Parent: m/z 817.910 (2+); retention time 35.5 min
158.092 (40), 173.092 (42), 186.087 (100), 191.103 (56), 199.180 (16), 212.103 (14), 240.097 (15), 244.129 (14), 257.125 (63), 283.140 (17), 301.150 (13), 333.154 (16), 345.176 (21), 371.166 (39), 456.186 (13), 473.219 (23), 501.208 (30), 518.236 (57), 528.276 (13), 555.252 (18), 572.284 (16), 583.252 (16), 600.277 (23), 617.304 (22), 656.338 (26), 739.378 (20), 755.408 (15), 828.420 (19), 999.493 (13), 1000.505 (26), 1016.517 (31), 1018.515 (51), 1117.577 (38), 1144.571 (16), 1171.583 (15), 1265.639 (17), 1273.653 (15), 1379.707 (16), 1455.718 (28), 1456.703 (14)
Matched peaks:
y2 +TA	191.103
y11	1018.515
y12 +V	1117.577
b2 +NA	186.087
b3 +A	257.125
b4 +N	371.166
b5 +F	518.236
b6 +V	617.304
b10	1016.517
b11 +Q	1144.571
y2-H2O	173.092
y3-H2O	244.129
y4-H2O	345.176
y11-H2O	1000.505
b3-NH3	240.097
b5-NH3	501.208
b6-NH3	600.277
b10-NH3	999.493
a2	158.092
internal GDK	301.150
internal ANF	333.154
Interpretation: NAANFVGDKVQGATATA
Conf.: 0.99
Modified residues: none; Elemental formula: C69H111N21O25; Theoretical neutral mass: 1633.8060 Da; Share of listed intensity explained: 69%; Protein: Glucose-repressible protein (SMACR_02601, A0A8S9A659); Residues the ladder does not order: N1-A2, G7-V10, G12-A15, T16-A17

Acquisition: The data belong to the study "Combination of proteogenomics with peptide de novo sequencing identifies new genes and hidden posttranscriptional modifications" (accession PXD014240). Organism: Sordaria macrospora. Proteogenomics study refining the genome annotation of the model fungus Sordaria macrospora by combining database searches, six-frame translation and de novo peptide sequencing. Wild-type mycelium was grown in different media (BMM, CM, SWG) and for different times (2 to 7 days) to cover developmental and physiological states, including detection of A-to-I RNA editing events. Mycelium ground in liquid nitrogen, buffer extraction, ethanol precipitation, trypsin or GluC digestion; fractionated peptides on Ultimate 3000 nanoLC with Q Exactive HF, or unfractionated on Orbitrap Fusion Lumos for label-free quantification and PRM; PEAKS searches. Experimental condition: strain: R19027 (wild type); genotype: wild type; genome: PRJNA391581; material: mycelium; time: 7 days; medium: BMM liquid medium; method: trypsin digestion, pH 8. The digesting enzyme was trypsin.